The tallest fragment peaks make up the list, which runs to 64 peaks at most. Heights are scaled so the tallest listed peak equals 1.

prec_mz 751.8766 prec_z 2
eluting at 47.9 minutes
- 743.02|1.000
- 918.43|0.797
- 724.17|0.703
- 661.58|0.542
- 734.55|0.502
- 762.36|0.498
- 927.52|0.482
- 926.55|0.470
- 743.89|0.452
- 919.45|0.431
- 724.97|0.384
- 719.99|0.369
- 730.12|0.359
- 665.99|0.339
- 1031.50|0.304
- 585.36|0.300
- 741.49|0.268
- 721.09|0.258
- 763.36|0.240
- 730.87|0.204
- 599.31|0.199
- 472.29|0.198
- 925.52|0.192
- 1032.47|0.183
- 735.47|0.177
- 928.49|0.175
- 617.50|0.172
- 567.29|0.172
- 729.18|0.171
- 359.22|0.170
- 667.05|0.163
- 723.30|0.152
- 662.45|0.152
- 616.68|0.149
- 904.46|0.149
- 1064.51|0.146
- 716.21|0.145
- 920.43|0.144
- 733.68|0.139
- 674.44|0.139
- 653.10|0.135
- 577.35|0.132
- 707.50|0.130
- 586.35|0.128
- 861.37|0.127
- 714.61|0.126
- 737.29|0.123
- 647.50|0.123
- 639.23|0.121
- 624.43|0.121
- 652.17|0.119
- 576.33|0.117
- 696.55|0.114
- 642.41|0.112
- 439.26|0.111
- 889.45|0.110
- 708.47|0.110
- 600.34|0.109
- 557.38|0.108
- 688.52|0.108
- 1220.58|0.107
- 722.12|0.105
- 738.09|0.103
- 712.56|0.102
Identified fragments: y3 +RTY 439.26; y4 +C[Carbamidomethyl] 599.31; y5 +Y 762.36; y6 +V 861.37; y7 +G 918.43; y8 +L 1031.50; y10^2 +WI 665.99; b3 +TAW 359.22; b4 +I 472.29; b5 +L 585.36; b6 +G 642.41; b7 +V 741.49; b8 +Y 904.46; b9 +C[Carbamidomethyl] 1064.51; b10 +R 1220.58; b11^2 +T 661.58; b5-H2O 567.29; b6-H2O 624.43; a5 557.38; precursor-H2O^2 743.02; b5 13C 586.35; y5 13C 763.36; y7 13C 919.45; y8 13C 1032.47
Proposed sequence: TAWILGVYC[Carbamidomethyl]RTY
Certainty: 0.99
Alternative assignments: n/a
Modified residues: carbamidomethylation on C9 | Elemental formula: C70H103N17O18S | Precursor mass error: -0.1 ppm | Matched intensity: 45% | Neutral mass: 1501.739 Da | Termini: one end was not made by the enzyme | Order not fixed by the main ion series: T1-A2

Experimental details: Synthetic tryptic peptides representing human proteins were made in pools of about 1,000 peptides and measured by LC-MS/MS. Runs differ by peptide pool and by fragmentation method (HCD, CID, ETD, EThCD), to build a spectral library for deep-learning spectrum prediction. Sample conditions: run type: standard; material: synthetic tryptic peptide pool. The mass spectrometer used was Orbitrap Fusion ETD, with CID as the fragmentation method. Fragment masses are of low resolution, good to about 0.5 m/z. Origin: chemical peptide synthesis.